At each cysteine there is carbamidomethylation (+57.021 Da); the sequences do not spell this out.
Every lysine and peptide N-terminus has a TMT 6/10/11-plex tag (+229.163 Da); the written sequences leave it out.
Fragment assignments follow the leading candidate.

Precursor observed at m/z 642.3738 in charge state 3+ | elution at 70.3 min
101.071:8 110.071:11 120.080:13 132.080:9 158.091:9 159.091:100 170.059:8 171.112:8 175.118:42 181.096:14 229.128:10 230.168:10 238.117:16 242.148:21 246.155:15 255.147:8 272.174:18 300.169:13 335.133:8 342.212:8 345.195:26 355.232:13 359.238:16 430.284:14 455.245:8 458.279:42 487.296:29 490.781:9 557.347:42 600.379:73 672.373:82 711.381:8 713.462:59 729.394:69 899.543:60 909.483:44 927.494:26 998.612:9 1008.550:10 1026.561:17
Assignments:
- 101.07: Q immonium
- 158.09: y1-NH3+
- 159.09: W immonium
- 175.12: y1+
- 229.13: y2-NH3+
- 230.17: intact tag
- 242.15: int. LQ
- 246.16: y2+
- 272.17: int. WL-CO
- 300.17: int. WL
- 342.21: y3-NH3+
- 345.20: b1+
- 355.23: int. LLQ
- 359.24: y3+
- 430.28: a2+
- 458.28: b2+
- 487.30: y4+
- 557.35: b3+
- 600.38: y5+
- 672.37: b4+
- 711.38: b5-H2O+
- 713.46: y6+
- 729.39: b5+
- 899.54: y7+
- 909.48: b7-H2O+
- 927.49: b7+
- 998.61: y8+
- 1008.55: b8-H2O+
- 1026.56: b8+
Top hit: DIVDGPTVWLLQLAR [very high]
Modifications: only the fixed ones
Molecular formula: C86[13C]4H146N21[15N]O24
Theoretical neutral mass: 1924.0985 Da
Precursor mass error: +0.6 ppm
Bond coverage: 13 of 14
Neutral mass: 1924.100 Da

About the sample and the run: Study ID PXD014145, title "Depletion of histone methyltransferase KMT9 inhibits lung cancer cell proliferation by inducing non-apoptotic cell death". Species sampled: Homo sapiens. The sample: strain: A549; material: cells; time: 3 days after transfection; medium: DMEM with 10% fetal calf serum; mixed conditions: siControl and siKMT9alpha knock-down, 4 replicates each. The proteins had been digested by trypsin. Spectra were acquired by HCD fragmentation; the instrument was Q Exactive.